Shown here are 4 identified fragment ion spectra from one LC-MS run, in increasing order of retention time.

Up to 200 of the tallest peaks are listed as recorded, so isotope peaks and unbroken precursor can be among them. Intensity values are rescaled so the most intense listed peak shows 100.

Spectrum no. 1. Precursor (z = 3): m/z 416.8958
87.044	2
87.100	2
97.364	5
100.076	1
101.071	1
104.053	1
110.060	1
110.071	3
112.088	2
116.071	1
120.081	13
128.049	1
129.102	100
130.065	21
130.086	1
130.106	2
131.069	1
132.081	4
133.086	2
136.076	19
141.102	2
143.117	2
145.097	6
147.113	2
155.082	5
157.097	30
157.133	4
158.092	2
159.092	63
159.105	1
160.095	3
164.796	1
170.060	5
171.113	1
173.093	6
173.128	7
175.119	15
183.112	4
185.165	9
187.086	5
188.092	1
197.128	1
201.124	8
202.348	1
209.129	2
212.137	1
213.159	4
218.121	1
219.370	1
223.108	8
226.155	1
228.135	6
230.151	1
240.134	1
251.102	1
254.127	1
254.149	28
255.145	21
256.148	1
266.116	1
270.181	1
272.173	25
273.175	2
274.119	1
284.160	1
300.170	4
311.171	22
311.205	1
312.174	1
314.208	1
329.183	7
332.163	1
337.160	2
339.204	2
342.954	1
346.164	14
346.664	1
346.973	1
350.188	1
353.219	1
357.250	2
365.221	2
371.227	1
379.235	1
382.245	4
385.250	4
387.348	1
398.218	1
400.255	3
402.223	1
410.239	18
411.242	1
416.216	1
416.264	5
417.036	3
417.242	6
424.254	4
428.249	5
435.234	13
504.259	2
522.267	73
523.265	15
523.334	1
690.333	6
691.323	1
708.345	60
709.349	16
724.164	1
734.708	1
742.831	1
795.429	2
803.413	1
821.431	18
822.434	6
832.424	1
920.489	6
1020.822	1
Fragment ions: 112.088 -> immonium R-17, 129.102 -> a2, 130.106 -> a2+i, 136.076 -> immonium Y, 143.117 -> int. VA-28, 145.097 -> int. AT-28, 155.082 -> int. AT-18, 157.097 -> b2, 158.092 -> y1-17, 159.092 -> immonium W, 160.095 -> immonium W+i, 171.113 -> int. VA, 173.093 -> int. AT, 173.128 -> int. TV-28, 175.119 -> y1, 183.112 -> int. TV-18, 185.165 -> int. VI-28, 201.124 -> int. TV, 213.159 -> int. VI, 218.121 -> y3^2, 223.108 -> int. SY-28, 228.135 -> b3, 251.102 -> int. SY, 255.145 -> y2-17, 256.148 -> y2-17+i, 272.173 -> y2, 273.175 -> y2+i, 274.119 -> int. WS, 300.170 -> int. IW, 311.171 -> b4-18, 312.174 -> b4-18+i, 314.208 -> int. TVI, 329.183 -> b4, 346.164 -> y5-17^2, 346.664 -> y5-17^2+i, 371.227 -> int. VATV, 400.255 -> a5, 410.239 -> b5-18, 411.242 -> b5-18+i, 428.249 -> b5, 435.234 -> y3, 504.259 -> y4-18, 522.267 -> y4, 690.333 -> y5-18, 691.323 -> y5-17, 708.345 -> y5, 709.349 -> y5+i, 803.413 -> y6-18, 821.431 -> y6, 822.434 -> y6+i, 920.489 -> y7
Candidate peptides: {"GVATVIWSYPR": "99%"}
Modifications: none
Calculated monoisotopic mass: 1247.6663 Da
Taxon: Paracoccus denitrificans

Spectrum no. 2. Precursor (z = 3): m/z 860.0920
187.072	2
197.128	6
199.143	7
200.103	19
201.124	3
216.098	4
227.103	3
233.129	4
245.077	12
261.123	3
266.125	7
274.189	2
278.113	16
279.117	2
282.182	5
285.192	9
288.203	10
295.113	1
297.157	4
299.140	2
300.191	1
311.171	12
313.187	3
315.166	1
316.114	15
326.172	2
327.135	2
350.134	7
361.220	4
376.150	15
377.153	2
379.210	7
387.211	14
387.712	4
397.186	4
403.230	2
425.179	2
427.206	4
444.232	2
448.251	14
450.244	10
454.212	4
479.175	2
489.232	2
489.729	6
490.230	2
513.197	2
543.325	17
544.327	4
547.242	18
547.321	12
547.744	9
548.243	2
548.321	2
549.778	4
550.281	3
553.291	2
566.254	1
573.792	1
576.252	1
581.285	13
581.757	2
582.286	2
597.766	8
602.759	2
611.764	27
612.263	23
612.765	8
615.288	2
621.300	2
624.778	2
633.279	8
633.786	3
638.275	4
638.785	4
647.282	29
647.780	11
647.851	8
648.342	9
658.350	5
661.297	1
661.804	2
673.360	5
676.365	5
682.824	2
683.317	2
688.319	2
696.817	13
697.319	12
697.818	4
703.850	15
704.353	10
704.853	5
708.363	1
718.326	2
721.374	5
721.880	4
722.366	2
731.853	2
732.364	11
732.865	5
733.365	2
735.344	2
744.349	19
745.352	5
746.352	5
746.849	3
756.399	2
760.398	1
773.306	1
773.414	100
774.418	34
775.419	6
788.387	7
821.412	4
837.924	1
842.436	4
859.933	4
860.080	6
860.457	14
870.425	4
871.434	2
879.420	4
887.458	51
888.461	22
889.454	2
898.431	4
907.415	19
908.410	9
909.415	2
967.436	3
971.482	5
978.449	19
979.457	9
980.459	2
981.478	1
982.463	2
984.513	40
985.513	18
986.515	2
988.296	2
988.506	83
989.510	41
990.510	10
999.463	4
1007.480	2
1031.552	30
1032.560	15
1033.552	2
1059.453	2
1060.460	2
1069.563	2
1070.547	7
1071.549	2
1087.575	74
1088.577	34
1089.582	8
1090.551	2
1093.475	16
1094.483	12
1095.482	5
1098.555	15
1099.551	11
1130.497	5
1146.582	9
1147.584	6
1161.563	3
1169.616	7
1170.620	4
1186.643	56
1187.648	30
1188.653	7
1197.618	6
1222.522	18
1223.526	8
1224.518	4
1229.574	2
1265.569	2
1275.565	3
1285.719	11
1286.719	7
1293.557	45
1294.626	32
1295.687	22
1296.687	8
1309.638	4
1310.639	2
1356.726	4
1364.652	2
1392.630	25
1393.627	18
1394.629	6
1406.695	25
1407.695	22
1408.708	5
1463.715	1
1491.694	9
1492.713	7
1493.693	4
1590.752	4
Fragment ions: 187.072 -> int. AD, 199.143 -> int. VV, 201.124 -> int. VT, 216.098 -> int. TN, 227.103 -> int. PE, 245.077 -> int. DE, 266.125 -> b3, 274.189 -> y2, 282.182 -> int. VVT-18, 295.113 -> int. MY, 297.157 -> int. VTN-18, 299.140 -> int. YY-28, 300.191 -> int. VVT, 315.166 -> int. VTN, 316.114 -> int. ADE, 326.172 -> int. PEV, 327.135 -> int. YY, 350.134 -> int. YAD, 361.220 -> y3, 379.210 -> b4, 387.211 -> y7^2, 387.712 -> y7^2+i, 444.232 -> y8^2, 448.251 -> y4, 450.244 -> b5, 454.212 -> b8^2, 479.175 -> int. YADE, 489.729 -> b9^2, 490.230 -> b9^2+i, 513.197 -> int. YYAD, 547.242 -> b10^2, 547.321 -> y5, 547.744 -> b10^2+i, 548.243 -> b10^2+2i, 548.321 -> y5+i, 553.291 -> a6, 581.285 -> b6, 582.286 -> b6+i, 602.759 -> b11-18^2, 611.764 -> b11^2, 612.263 -> b11^2+i, 612.765 -> b11^2+2i, 638.275 -> b12-18^2, 647.282 -> b12^2, 647.780 -> b12^2+i, 658.350 -> y6-18, 676.365 -> y6, 696.817 -> b13^2, 697.319 -> b13^2+i, 697.818 -> b13^2+2i, 744.349 -> b7, 745.352 -> b7+i, 746.352 -> b14^2, 746.849 -> b14^2+i, 773.414 -> y7, 774.418 -> y7+i, 775.419 -> y7+2i, 870.425 -> y8-17, 871.434 -> y8-17+i, 879.420 -> a8, 887.458 -> y8, 888.461 -> y8+i, 907.415 -> b8, 971.482 -> y9-17, 978.449 -> b9, 979.457 -> b9+i, 980.459 -> b9+2i, 988.506 -> y9, 989.510 -> y9+i, 990.510 -> y9+2i, 1007.480 -> b19-18^2, 1069.563 -> y10-18, 1070.547 -> y10-17, 1071.549 -> y10-17+i, 1087.575 -> y10, 1088.577 -> y10+i, 1089.582 -> y10+2i, 1093.475 -> b10, 1094.483 -> b10+i, 1095.482 -> b10+2i, 1169.616 -> y11-17, 1170.620 -> y11-17+i, 1186.643 -> y11, 1187.648 -> y11+i, 1188.653 -> y11+2i, 1222.522 -> b11, 1223.526 -> b11+i, 1265.569 -> a12, 1285.719 -> y12, 1286.719 -> y12+i, 1293.557 -> b12, 1392.630 -> b13, 1393.627 -> b13+i, 1394.629 -> b13+2i, 1491.694 -> b14, 1590.752 -> b15
Candidate peptides: {"GAHLAMYYADEAVVVTNPEVSSVR": "99%"}
Modifications: none
Calculated monoisotopic mass: 2577.2533 Da
Taxon: Paracoccus denitrificans
Another precursor seems to contribute: GGYFPVNPVDAAQDIR, charge 2, m/z 859.93; its peaks: 278.113 -> b3, 288.203 -> y2, 403.230 -> y3, 425.179 -> b4, 621.300 -> b6, 673.360 -> y6, 735.344 -> b7, 788.387 -> y7, 984.513 -> y9, 1098.555 -> y10, 1197.618 -> y11

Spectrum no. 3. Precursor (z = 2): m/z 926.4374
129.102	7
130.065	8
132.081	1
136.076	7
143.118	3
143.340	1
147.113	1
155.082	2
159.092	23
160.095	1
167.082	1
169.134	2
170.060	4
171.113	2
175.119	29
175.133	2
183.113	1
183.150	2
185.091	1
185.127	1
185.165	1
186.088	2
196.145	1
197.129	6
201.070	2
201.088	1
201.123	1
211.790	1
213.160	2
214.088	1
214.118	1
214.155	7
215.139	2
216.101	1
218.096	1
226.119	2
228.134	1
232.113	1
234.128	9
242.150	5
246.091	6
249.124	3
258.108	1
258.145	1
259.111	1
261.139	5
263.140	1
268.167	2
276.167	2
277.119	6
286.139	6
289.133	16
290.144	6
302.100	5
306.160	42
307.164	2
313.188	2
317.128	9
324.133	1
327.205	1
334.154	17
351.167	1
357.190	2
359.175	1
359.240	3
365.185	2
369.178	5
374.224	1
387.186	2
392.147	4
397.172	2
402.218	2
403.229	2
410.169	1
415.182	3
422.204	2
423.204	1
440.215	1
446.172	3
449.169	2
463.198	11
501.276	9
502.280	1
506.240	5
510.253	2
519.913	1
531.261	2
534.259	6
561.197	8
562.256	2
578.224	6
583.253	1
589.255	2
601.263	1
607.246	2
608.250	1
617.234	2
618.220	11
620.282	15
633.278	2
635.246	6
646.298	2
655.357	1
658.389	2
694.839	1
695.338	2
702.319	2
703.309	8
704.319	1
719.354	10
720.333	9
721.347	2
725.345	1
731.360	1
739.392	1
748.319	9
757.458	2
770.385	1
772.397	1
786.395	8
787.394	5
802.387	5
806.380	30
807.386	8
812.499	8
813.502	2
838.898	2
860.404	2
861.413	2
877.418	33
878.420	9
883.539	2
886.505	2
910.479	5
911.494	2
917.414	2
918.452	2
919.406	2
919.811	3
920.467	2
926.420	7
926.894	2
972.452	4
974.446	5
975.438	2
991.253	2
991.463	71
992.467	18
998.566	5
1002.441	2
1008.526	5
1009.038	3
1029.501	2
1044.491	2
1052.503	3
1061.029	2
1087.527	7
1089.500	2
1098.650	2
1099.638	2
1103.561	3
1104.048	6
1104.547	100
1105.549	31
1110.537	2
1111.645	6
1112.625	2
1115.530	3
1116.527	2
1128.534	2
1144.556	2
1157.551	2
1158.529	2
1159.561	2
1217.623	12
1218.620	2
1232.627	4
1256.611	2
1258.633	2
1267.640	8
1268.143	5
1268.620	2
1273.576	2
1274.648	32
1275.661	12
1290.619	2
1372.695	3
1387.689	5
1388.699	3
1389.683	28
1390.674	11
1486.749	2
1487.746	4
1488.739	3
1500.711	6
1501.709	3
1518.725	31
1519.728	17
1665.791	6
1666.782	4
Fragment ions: 143.118 -> int. GI-28, 159.092 -> immonium W, 160.095 -> immonium W+i, 171.113 -> int. GI, 175.119 -> y1, 186.088 -> int. NA, 214.118 -> int. VN, 228.134 -> int. LN, 249.124 -> int. FE-28, 258.145 -> int. ASV, 277.119 -> int. FE, 286.139 -> int. DGI, 290.144 -> y2, 302.100 -> int. EDG, 306.160 -> a2, 307.164 -> a2+i, 317.128 -> int. VNC, 334.154 -> b2, 392.147 -> int. FED, 403.229 -> y3, 415.182 -> int. EDGI, 446.172 -> int. NCID, 449.169 -> int. FEDG, 463.198 -> b3, 506.240 -> y4, 578.224 -> b4, 617.234 -> b5-18, 620.282 -> y5, 635.246 -> b5, 695.338 -> y13^2, 702.319 -> y6-17, 719.354 -> y6, 720.333 -> a6, 748.319 -> b6, 806.380 -> y7, 807.386 -> y7+i, 860.404 -> y8-17, 861.413 -> b7, 877.418 -> y8, 878.420 -> y8+i, 974.446 -> y9-17, 991.463 -> y9, 992.467 -> y9+i, 1087.527 -> y10-17, 1104.547 -> y10, 1105.549 -> y10+i, 1115.530 -> b10-18, 1116.527 -> b10-18+i, 1217.623 -> y11, 1218.620 -> y11+i, 1274.648 -> y12, 1275.661 -> y12+i, 1389.683 -> y13, 1500.711 -> y14-18, 1501.709 -> y14-18+i, 1518.725 -> y14, 1519.728 -> y14+i, 1665.791 -> y15, 1666.782 -> y15+i
Candidate peptides: {"WFEDGILNASVNCIDR": "90%"}
Taxon: Paracoccus denitrificans

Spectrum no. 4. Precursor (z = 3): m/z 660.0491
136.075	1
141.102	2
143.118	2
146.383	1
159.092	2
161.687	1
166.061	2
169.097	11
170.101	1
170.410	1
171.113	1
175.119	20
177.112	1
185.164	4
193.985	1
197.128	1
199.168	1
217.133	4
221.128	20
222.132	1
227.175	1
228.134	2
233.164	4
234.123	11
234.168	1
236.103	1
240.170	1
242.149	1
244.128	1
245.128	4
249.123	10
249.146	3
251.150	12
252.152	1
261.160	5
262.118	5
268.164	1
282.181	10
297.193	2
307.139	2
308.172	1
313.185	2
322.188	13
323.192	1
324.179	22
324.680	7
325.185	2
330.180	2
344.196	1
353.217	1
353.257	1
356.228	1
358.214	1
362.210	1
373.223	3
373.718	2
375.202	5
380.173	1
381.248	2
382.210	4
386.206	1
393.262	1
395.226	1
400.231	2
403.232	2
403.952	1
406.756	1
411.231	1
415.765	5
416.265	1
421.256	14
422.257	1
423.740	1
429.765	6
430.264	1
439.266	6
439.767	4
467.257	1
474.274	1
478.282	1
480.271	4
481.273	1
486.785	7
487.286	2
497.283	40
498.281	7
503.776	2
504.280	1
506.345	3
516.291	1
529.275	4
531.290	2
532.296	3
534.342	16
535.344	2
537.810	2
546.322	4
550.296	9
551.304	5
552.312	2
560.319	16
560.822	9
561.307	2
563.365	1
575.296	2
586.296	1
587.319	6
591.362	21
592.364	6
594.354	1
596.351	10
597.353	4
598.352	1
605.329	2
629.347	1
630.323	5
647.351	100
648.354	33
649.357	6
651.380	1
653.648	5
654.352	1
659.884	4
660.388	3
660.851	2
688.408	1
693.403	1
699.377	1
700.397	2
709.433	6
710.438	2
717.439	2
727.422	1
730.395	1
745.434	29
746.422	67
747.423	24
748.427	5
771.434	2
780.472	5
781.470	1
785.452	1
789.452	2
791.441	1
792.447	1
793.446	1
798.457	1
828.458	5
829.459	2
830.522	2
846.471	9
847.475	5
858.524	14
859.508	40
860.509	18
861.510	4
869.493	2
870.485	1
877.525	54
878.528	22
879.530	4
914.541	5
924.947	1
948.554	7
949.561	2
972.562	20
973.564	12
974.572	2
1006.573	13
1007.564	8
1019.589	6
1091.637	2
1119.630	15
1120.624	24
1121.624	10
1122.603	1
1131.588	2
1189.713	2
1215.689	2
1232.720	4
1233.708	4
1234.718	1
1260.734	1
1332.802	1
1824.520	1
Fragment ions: 143.118 -> int. AV-28, 171.113 -> int. AV, 175.119 -> y1, 197.128 -> int. VP, 217.133 -> int. PF-28, 228.134 -> int. IN, 233.164 -> int. FI-28, 234.123 -> int. NF-28, 234.168 -> int. FI-28+i, 245.128 -> int. PF, 251.150 -> b2, 252.152 -> b2+i, 261.160 -> int. FI, 262.118 -> int. NF, 268.164 -> int. LGP, 308.172 -> int. HAV, 322.188 -> b3, 323.192 -> b3+i, 324.179 -> y5^2, 324.680 -> y5^2+i, 325.185 -> int. LGPG, 344.196 -> int. VPF, 358.214 -> int. PFL, 373.223 -> b8^2, 373.718 -> y6^2, 375.202 -> int. INF, 382.210 -> int. PGIN, 386.206 -> y3-17, 393.262 -> a4, 403.232 -> y3, 421.256 -> b4, 422.257 -> b4+i, 429.765 -> b9^2, 430.264 -> b9^2+i, 474.274 -> int. NFIV, 486.785 -> b10^2, 487.286 -> b10^2+i, 506.345 -> a5, 529.275 -> int. PGINF, 532.296 -> y4-18, 534.342 -> b5, 535.344 -> b5+i, 550.296 -> y4, 551.304 -> y4+i, 552.312 -> y4+2i, 560.319 -> b11^2, 560.822 -> b11^2+i, 563.365 -> a6, 591.362 -> b6, 592.364 -> b6+i, 629.347 -> y5-18, 630.323 -> y5-17, 647.351 -> y5, 648.354 -> y5+i, 649.357 -> y5+2i, 688.408 -> b7, 717.439 -> a8, 727.422 -> b8-18, 745.434 -> b8, 746.422 -> y6, 747.423 -> y6+i, 748.427 -> y6+2i, 830.522 -> a9, 858.524 -> b9, 859.508 -> y7, 860.509 -> y7+i, 861.510 -> y7+2i, 972.562 -> b10, 973.564 -> b10+i, 974.572 -> b10+2i, 1006.573 -> y8, 1091.637 -> a11, 1119.630 -> b11, 1120.624 -> y9, 1121.624 -> y9+i, 1215.689 -> b12-17, 1232.720 -> b12, 1233.708 -> y10, 1234.718 -> y10+i
Candidate peptides: {"LHAVLGPGINFIVPFLDR": "99%"}
Modifications: none
Calculated monoisotopic mass: 1977.1200 Da
Taxon: Paracoccus denitrificans

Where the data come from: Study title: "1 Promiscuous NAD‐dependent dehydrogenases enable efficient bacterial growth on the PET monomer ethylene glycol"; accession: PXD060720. The specimen is from Paracoccus denitrificans SD1. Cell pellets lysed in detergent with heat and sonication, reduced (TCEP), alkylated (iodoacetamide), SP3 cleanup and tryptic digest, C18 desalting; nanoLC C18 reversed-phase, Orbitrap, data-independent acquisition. Experimental condition: material: cells. Enzyme used for proteolysis: trypsin. Instrument: Orbitrap Exploris 480, HCD.